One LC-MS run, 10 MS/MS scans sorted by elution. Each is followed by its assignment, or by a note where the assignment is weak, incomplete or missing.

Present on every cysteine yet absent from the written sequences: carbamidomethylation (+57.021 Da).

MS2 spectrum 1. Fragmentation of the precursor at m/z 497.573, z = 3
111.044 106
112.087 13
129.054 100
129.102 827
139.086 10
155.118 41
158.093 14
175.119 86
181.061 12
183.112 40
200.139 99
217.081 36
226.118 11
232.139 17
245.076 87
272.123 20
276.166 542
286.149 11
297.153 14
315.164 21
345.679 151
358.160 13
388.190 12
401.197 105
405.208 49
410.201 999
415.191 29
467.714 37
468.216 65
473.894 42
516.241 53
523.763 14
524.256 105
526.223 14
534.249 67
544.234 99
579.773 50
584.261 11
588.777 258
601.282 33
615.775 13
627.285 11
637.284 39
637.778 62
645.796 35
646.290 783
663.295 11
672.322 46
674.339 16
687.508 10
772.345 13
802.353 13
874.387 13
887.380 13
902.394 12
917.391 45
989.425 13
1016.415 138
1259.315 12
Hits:
1. AKDELN(deam)EREETR, 0.99
Modifications: deamidation on N6; Theoretical neutral mass: 1489.7009 Da; Backbone bonds with an ion: 11 of 11
Annotated peaks:
111.044 106 ?
112.087 13 immonium R-NH3
129.054 100 ?
129.102 827 ?
139.086 10 ?
155.118 41 ?
158.093 14 y1-NH3
175.119 86 y1
181.061 12 ?
183.112 40 b2-NH3
200.139 99 b2
217.081 36 DE-CO internal
226.118 11 ?
232.139 17 ?
245.076 87 DE internal
272.123 20 ?
276.166 542 y2
286.149 11 ER internal
297.153 14 b3-H2O
315.164 21 b3
345.679 151 y5^2+
358.160 13 DEL internal
388.190 12 ?
401.197 105 y6-H2O^2+
405.208 49 y3
410.201 999 y6^2+
415.191 29 ERE internal
467.714 37 y7^2+
468.216 65 ?
473.894 42 y11^3+
516.241 53 y4-H2O
523.763 14 ?
524.256 105 y8^2+
526.223 14 ?
534.249 67 y4
544.234 99 EREE internal
579.773 50 y9-H2O^2+
584.261 11 ?
588.777 258 y9^2+
601.282 33 ?
615.775 13 ?
627.285 11 ?
637.284 39 y10-H2O^2+
637.778 62 y10-NH3^2+
645.796 35 ?
646.290 783 y10^2+
663.295 11 ?
672.322 46 b6
674.339 16 ?
687.508 10 ?
772.345 13 ?
802.353 13 ?
874.387 13 ?
887.380 13 ?
902.394 12 ?
917.391 45 y7-NH3
989.425 13 ?
1016.415 138 ?
1259.315 12 ?

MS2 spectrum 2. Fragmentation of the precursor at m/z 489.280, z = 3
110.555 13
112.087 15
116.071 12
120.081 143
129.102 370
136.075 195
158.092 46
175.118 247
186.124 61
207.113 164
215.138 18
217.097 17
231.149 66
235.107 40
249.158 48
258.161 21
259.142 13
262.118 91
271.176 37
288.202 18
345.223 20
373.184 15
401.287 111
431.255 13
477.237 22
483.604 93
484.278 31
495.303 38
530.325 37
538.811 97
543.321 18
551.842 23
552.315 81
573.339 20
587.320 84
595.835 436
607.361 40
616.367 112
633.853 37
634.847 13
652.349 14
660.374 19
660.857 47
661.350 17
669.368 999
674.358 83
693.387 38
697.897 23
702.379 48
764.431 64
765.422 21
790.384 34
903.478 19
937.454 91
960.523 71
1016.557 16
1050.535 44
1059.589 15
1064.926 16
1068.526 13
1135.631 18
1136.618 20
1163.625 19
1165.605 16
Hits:
1. KFNVGRAYELLR, 0.99
Modifications: none; Theoretical neutral mass: 1464.8201 Da; Backbone bonds with an ion: 9 of 11
Annotated peaks:
110.555 13 ?
112.087 15 immonium R-NH3
116.071 12 ?
120.081 143 immonium F
129.102 370 ?
136.075 195 immonium Y
158.092 46 y1-NH3
175.118 247 y1
186.124 61 ?
207.113 164 AY-CO internal
215.138 18 ?
217.097 17 ?
231.149 66 ?
235.107 40 AY internal
249.158 48 ?
258.161 21 b2-H2O
259.142 13 b2-NH3
262.118 91 FN internal
271.176 37 y2-NH3
288.202 18 y2
345.223 20 ?
373.184 15 b3-NH3
401.287 111 y3
431.255 13 ?
477.237 22 AYEL internal
483.604 93 prec-NH3^3+
484.278 31 ?
495.303 38 ?
530.325 37 y4
538.811 97 y9^2+
543.321 18 ?
551.842 23 ?
552.315 81 ?
573.339 20 ?
587.320 84 y10-NH3^2+
595.835 436 y10^2+
607.361 40 ?
616.367 112 ?
633.853 37 ?
634.847 13 ?
652.349 14 ?
660.374 19 ?
660.857 47 y11-NH3^2+
661.350 17 ?
669.368 999 y11^2+
674.358 83 ?
693.387 38 y5
697.897 23 ?
702.379 48 ?
764.431 64 y6
765.422 21 ?
790.384 34 ?
903.478 19 ?
937.454 91 ?
960.523 71 y8-NH3
1016.557 16 ?
1050.535 44 ?
1059.589 15 y9-NH3
1064.926 16 ?
1068.526 13 ?
1135.631 18 ?
1136.618 20 ?
1163.625 19 ?
1165.605 16 ?

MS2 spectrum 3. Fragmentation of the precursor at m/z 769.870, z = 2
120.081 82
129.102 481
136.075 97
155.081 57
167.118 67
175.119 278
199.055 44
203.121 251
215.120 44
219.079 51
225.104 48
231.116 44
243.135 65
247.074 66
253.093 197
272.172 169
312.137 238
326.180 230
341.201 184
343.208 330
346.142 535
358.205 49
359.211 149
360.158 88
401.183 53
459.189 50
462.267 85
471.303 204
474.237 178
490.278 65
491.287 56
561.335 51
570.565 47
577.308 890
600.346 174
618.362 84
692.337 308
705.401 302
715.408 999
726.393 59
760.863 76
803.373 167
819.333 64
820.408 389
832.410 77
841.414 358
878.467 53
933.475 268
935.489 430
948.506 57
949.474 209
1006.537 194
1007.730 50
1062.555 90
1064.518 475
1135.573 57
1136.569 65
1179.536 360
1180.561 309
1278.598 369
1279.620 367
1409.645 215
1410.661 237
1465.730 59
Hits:
1. KMVDMLQDSFPAR via the M+1 peak, 0.90
Modifications: none; Theoretical neutral mass: 1536.7429 Da; Backbone bonds with an ion: 10 of 12
Annotated peaks:
120.081 82 immonium F
129.102 481 ?
136.075 97 ?
155.081 57 ?
167.118 67 ?
175.119 278 y1
199.055 44 ?
203.121 251 MV-CO internal
215.120 44 ?
219.079 51 DM-CO internal
225.104 48 ?
231.116 44 MV internal
243.135 65 ?
247.074 66 DM internal
253.093 197 ?
272.172 169 ?
312.137 238 ?
326.180 230 y3-NH3
341.201 184 b3-H2O
343.208 330 y3
346.142 535 MVD internal
358.205 49 ?
359.211 149 b3
360.158 88 DML internal
401.183 53 ?
459.189 50 ?
462.267 85 ?
471.303 204 ?
474.237 178 b4
490.278 65 y4
491.287 56 ?
561.335 51 ?
570.565 47 ?
577.308 890 y5
600.346 174 ?
618.362 84 ?
692.337 308 y6
705.401 302 ?
715.408 999 ?
726.393 59 ?
760.863 76 prec-NH3^2+
803.373 167 y7-NH3
819.333 64 ?
820.408 389 ?
832.410 77 ?
841.414 358 ?
878.467 53 ?
933.475 268 y8
935.489 430 ?
948.506 57 ?
949.474 209 ?
1006.537 194 ?
1007.730 50 ?
1062.555 90 ?
1064.518 475 y9
1135.573 57 ?
1136.569 65 ?
1179.536 360 y10
1180.561 309 ?
1278.598 369 y11
1279.620 367 ?
1409.645 215 y12
1410.661 237 y12 isotope
1465.730 59 ?

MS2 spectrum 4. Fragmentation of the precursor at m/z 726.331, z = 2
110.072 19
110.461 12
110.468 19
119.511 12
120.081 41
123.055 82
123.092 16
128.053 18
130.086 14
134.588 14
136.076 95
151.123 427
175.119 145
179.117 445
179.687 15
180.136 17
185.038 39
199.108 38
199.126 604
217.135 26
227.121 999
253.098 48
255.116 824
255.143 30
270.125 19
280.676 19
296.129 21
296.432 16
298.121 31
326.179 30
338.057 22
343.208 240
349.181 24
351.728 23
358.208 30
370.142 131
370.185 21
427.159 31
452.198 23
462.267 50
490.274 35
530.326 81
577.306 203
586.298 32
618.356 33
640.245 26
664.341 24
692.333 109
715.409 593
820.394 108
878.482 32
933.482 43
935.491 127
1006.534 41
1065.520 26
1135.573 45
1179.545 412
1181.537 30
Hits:
1. (ac)-MVDMLQDSFPAR, 0.90
Modifications: acetylation on the N-terminus; Theoretical neutral mass: 1450.6585 Da; Backbone bonds with an ion: 8 of 11
Annotated peaks:
110.072 19 ?
110.461 12 ?
110.468 19 ?
119.511 12 ?
120.081 41 immonium F
123.055 82 ?
123.092 16 ?
128.053 18 ?
130.086 14 ?
134.588 14 ?
136.076 95 ?
151.123 427 ?
175.119 145 y1
179.117 445 ?
179.687 15 ?
180.136 17 ?
185.038 39 ?
199.108 38 ?
199.126 604 ?
217.135 26 ?
227.121 999 ?
253.098 48 ?
255.116 824 b2-H2O
255.143 30 ?
270.125 19 ?
280.676 19 ?
296.129 21 ?
296.432 16 ?
298.121 31 ?
326.179 30 y3-NH3
338.057 22 ?
343.208 240 y3
349.181 24 ?
351.728 23 ?
358.208 30 ?
370.142 131 b3-H2O
370.185 21 ?
427.159 31 ?
452.198 23 ?
462.267 50 ?
490.274 35 y4
530.326 81 ?
577.306 203 y5
586.298 32 ?
618.356 33 ?
640.245 26 ?
664.341 24 ?
692.333 109 y6
715.409 593 ?
820.394 108 y7
878.482 32 ?
933.482 43 y8
935.491 127 ?
1006.534 41 ?
1065.520 26 ?
1135.573 45 ?
1179.545 412 y10
1181.537 30 ?

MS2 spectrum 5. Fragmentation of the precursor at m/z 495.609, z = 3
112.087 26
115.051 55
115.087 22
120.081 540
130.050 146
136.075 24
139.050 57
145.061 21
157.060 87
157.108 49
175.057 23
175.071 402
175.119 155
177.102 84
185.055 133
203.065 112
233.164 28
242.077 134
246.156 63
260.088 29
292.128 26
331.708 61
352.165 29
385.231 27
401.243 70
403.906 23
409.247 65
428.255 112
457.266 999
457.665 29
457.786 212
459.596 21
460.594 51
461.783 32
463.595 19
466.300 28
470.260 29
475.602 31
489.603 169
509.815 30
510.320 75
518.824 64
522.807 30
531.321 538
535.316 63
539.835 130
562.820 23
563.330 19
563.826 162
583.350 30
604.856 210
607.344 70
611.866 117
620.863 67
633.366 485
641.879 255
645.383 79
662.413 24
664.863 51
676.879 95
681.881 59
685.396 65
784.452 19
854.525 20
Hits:
1. DSGFFLRFIRAR, 0.99
Modifications: none; Theoretical neutral mass: 1483.8048 Da; Backbone bonds with an ion: 8 of 11
Annotated peaks:
112.087 26 immonium R-NH3
115.051 55 ?
115.087 22 ?
120.081 540 immonium F
130.050 146 ?
136.075 24 ?
139.050 57 ?
145.061 21 SG internal
157.060 87 ?
157.108 49 y1-H2O
175.057 23 ?
175.071 402 a2
175.119 155 y1
177.102 84 ?
185.055 133 b2-H2O
203.065 112 b2
233.164 28 ?
242.077 134 b3-H2O
246.156 63 y2
260.088 29 b3
292.128 26 SGF internal
331.708 61 y5^2+
352.165 29 GFF internal
385.231 27 y3-NH3
401.243 70 y6-NH3^2+
403.906 23 ?
409.247 65 y9^3+
428.255 112 y10^3+
457.266 999 y11^3+
457.665 29 ?
457.786 212 y7-NH3^2+
459.596 21 ?
460.594 51 ?
461.783 32 ?
463.595 19 ?
466.300 28 y7^2+
470.260 29 ?
475.602 31 ?
489.603 169 prec-H2O^3+
509.815 30 ?
510.320 75 ?
518.824 64 ?
522.807 30 ?
531.321 538 y8-NH3^2+
535.316 63 ?
539.835 130 y8^2+
562.820 23 ?
563.330 19 ?
563.826 162 ?
583.350 30 ?
604.856 210 y9-NH3^2+
607.344 70 ?
611.866 117 ?
620.863 67 ?
633.366 485 y10-NH3^2+
641.879 255 y10^2+
645.383 79 y5-NH3
662.413 24 y5
664.863 51 ?
676.879 95 y11-NH3^2+
681.881 59 ?
685.396 65 y11^2+
784.452 19 ?
854.525 20 ?

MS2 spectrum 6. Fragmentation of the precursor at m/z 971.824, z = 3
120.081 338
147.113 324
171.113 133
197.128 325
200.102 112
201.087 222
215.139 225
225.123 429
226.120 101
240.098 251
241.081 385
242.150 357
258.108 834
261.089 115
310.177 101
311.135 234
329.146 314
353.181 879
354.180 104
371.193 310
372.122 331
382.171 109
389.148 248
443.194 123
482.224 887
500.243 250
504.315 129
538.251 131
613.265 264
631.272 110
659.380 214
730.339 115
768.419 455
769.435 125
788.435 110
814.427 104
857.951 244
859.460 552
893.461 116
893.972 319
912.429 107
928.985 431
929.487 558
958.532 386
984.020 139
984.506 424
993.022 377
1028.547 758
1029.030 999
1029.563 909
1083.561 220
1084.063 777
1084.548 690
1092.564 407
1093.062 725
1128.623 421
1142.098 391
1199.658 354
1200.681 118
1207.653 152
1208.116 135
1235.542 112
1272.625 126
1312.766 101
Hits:
1. ELQEMVQAQAASGEELAVAVAERVQEK, 0.95
Modifications: none; Theoretical neutral mass: 2912.4550 Da; Backbone bonds with an ion: 19 of 26
Annotated peaks:
120.081 338 ?
147.113 324 y1
171.113 133 AV internal
197.128 325 ?
200.102 112 QA internal
201.087 222 AE internal
215.139 225 a2
225.123 429 b2-H2O
226.120 101 ?
240.098 251 QE-H2O internal
241.081 385 ?
242.150 357 LQ internal
258.108 834 QE internal
261.089 115 EM internal
310.177 101 ?
311.135 234 ?
329.146 314 ?
353.181 879 b3-H2O
354.180 104 ?
371.193 310 b3
372.122 331 ?
382.171 109 ?
389.148 248 QEM internal
443.194 123 ?
482.224 887 b4-H2O
500.243 250 b4
504.315 129 ?
538.251 131 ?
613.265 264 b5-H2O
631.272 110 b5
659.380 214 y5
730.339 115 b6
768.419 455 ?
769.435 125 ?
788.435 110 y6
814.427 104 y15^2+
857.951 244 y16^2+
859.460 552 y7
893.461 116 y17^2+
893.972 319 ?
912.429 107 b8-NH3
928.985 431 y18^2+
929.487 558 y18^2+ isotope
958.532 386 y8
984.020 139 y19-H2O^2+
984.506 424 y19-NH3^2+
993.022 377 y19^2+
1028.547 758 y20^2+
1029.030 999 ?
1029.563 909 y9
1083.561 220 y21-H2O^2+
1084.063 777 y21-NH3^2+
1084.548 690 ?
1092.564 407 y21^2+
1093.062 725 y21^2+ isotope
1128.623 421 y10
1142.098 391 y22^2+
1199.658 354 y11
1200.681 118 ?
1207.653 152 ?
1208.116 135 ?
1235.542 112 ?
1272.625 126 ?
1312.766 101 y12

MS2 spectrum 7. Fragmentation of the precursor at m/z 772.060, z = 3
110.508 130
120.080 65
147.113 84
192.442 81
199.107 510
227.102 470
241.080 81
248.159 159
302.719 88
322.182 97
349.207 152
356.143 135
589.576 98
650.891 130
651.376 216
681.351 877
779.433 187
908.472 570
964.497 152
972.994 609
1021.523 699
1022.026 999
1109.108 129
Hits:
1. (ac)-MVPEEEQELRAQLEQLTTK, 0.90
Modifications: acetylation on the N-terminus; Theoretical neutral mass: 2313.1522 Da; Backbone bonds with an ion: 8 of 18
Annotated peaks:
110.508 130 ?
120.080 65 ?
147.113 84 y1
192.442 81 ?
199.107 510 PE-CO internal
227.102 470 PE internal
241.080 81 ?
248.159 159 y2
302.719 88 ?
322.182 97 ?
349.207 152 y3
356.143 135 PEE internal
589.576 98 ?
650.891 130 y11^2+
651.376 216 ?
681.351 877 y17^3+
779.433 187 y13^2+
908.472 570 y15^2+
964.497 152 ?
972.994 609 y16^2+
1021.523 699 y17^2+
1022.026 999 y17^2+ isotope
1109.108 129 ?

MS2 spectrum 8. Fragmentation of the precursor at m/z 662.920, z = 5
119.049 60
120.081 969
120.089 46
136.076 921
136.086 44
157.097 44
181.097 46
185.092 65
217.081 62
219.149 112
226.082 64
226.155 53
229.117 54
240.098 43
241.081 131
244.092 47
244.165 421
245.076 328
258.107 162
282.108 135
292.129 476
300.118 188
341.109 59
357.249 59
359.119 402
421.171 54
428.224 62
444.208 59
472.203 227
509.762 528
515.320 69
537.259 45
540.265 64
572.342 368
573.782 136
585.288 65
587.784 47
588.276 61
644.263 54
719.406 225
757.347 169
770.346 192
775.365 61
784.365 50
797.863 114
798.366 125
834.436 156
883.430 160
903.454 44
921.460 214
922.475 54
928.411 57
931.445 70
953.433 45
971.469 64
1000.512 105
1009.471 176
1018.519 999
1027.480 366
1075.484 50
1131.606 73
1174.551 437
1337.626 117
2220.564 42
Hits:
1. VFVHGDDLSGFYQEIDEN(deam)ILPSDFGGTLPK, 0.75
2. VFVHGDDLSGFYQ(deam)EIDENILPSDFGGTLPK, 0.20
Annotated peaks (best match):
119.049 60 ?
120.081 969 immonium F
120.089 46 ?
136.076 921 immonium Y
136.086 44 ?
157.097 44 PS-CO internal
181.097 46 ?
185.092 65 PS internal
217.081 62 DE-CO internal
219.149 112 a2
226.082 64 ?
226.155 53 y2-H2O
229.117 54 DL internal
240.098 43 QE-H2O internal
241.081 131 ?
244.092 47 ?
244.165 421 y2
245.076 328 DE internal
258.107 162 QE internal
282.108 135 PSD-H2O internal
292.129 476 YQ internal
300.118 188 PSD internal
341.109 59 ?
357.249 59 y3
359.119 402 ?
421.171 54 YQE internal
428.224 62 ?
444.208 59 ?
472.203 227 ?
509.762 528 y10^2+
515.320 69 y5
537.259 45 ?
540.265 64 ?
572.342 368 y6
573.782 136 ?
585.288 65 ?
587.784 47 b11^2+
588.276 61 ?
644.263 54 ?
719.406 225 y7
757.347 169 ?
770.346 192 b7
775.365 61 ?
784.365 50 ?
797.863 114 b14^2+
798.366 125 b14^2+ isotope
834.436 156 y8
883.430 160 b8
903.454 44 y9-H2O
921.460 214 y9
922.475 54 ?
928.411 57 ?
931.445 70 ?
953.433 45 ?
971.469 64 ?
1000.512 105 y10-H2O
1009.471 176 b10-H2O
1018.519 999 y10
1027.480 366 b10
1075.484 50 ?
1131.606 73 y11
1174.551 437 b11
1337.626 117 b12
2220.564 42 ?

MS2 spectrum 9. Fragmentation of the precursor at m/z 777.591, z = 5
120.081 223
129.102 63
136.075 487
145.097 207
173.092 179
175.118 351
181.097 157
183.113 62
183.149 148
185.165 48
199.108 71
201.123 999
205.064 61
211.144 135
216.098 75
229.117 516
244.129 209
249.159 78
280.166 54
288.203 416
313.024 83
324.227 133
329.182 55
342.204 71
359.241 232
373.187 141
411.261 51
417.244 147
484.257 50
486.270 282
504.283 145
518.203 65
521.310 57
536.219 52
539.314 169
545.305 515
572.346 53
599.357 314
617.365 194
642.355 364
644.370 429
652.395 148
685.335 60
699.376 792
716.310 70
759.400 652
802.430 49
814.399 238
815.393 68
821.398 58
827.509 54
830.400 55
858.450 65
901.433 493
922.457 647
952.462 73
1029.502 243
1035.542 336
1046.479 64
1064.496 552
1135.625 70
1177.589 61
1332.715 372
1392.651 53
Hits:
1. DLIDDLKSELSGNFEQVIVGM(ox)MTPTVLYDVQELR, 0.45
2. DLIDDLKSELSGNFEQVIVGMM(ox)TPTVLYDVQELR, 0.45
Annotated peaks (best match):
120.081 223 immonium F
129.102 63 ?
136.075 487 immonium Y
145.097 207 ?
173.092 179 ?
175.118 351 y1
181.097 157 TP-H2O internal
183.113 62 ?
183.149 148 ?
185.165 48 ?
199.108 71 TP internal
201.123 999 a2
205.064 61 GM(ox) internal
211.144 135 ?
216.098 75 ?
229.117 516 b2
244.129 209 ?
249.159 78 ?
280.166 54 ?
288.203 416 y2
313.024 83 ?
324.227 133 ?
329.182 55 ?
342.204 71 b3
359.241 232 ?
373.187 141 ?
411.261 51 PTVL internal
417.244 147 y3
484.257 50 ?
486.270 282 ?
504.283 145 ?
518.203 65 ?
521.310 57 ?
536.219 52 ?
539.314 169 ?
545.305 515 y4
572.346 53 ?
599.357 314 ?
617.365 194 ?
642.355 364 ?
644.370 429 y5
652.395 148 ?
685.335 60 b6
699.376 792 ?
716.310 70 ?
759.400 652 y6
802.430 49 ?
814.399 238 ?
815.393 68 ?
821.398 58 ?
827.509 54 ?
830.400 55 b15-NH3^2+
858.450 65 ?
901.433 493 ?
922.457 647 y7
952.462 73 b17^2+
1029.502 243 b9
1035.542 336 y8
1046.479 64 ?
1064.496 552 ?
1135.625 70 ?
1177.589 61 ?
1332.715 372 y11
1392.651 53 ?

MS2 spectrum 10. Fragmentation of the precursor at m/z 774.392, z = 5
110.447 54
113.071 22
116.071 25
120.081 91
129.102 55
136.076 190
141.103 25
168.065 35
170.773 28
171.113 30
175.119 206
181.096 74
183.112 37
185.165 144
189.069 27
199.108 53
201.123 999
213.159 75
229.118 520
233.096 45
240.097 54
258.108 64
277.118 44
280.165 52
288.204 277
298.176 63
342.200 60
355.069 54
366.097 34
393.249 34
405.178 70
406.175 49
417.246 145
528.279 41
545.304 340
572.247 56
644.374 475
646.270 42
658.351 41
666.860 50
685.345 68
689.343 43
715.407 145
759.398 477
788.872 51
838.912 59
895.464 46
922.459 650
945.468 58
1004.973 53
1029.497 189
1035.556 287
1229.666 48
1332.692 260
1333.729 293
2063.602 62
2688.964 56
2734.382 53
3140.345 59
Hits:
1. DLIDDLKSELSGNFEQVIVGMMTPTVLYDVQELR, 0.90
Modifications: none; Theoretical neutral mass: 3866.9322 Da; Backbone bonds with an ion: 16 of 33
Annotated peaks:
110.447 54 ?
113.071 22 ?
116.071 25 ?
120.081 91 immonium F
129.102 55 ?
136.076 190 immonium Y
141.103 25 ?
168.065 35 ?
170.773 28 ?
171.113 30 TP-CO internal
175.119 206 y1
181.096 74 TP-H2O internal
183.112 37 ?
185.165 144 VI-CO internal
189.069 27 GM internal
199.108 53 TP internal
201.123 999 a2
213.159 75 VI internal
229.118 520 b2
233.096 45 MT internal
240.097 54 EQ-H2O internal
258.108 64 EQ internal
277.118 44 FE internal
280.165 52 PTV-H2O internal
288.204 277 y2
298.176 63 PTV internal
342.200 60 b3
355.069 54 ?
366.097 34 ?
393.249 34 ?
405.178 70 FEQ internal
406.175 49 ?
417.246 145 y3
528.279 41 y4-NH3
545.304 340 y4
572.247 56 b5
644.374 475 y5
646.270 42 ?
658.351 41 y11-NH3^2+
666.860 50 y11^2+
685.345 68 b6
689.343 43 ?
715.407 145 ?
759.398 477 y6
788.872 51 ?
838.912 59 b15^2+
895.464 46 ?
922.459 650 y7
945.468 58 ?
1004.973 53 ?
1029.497 189 b9
1035.556 287 y8
1229.666 48 ?
1332.692 260 y11
1333.729 293 ?
2063.602 62 ?
2688.964 56 ?
2734.382 53 b25
3140.345 59 ?

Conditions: The sample derives from Homo sapiens. The proteins had been digested by trypsin. Peptide fragmentation: HCD.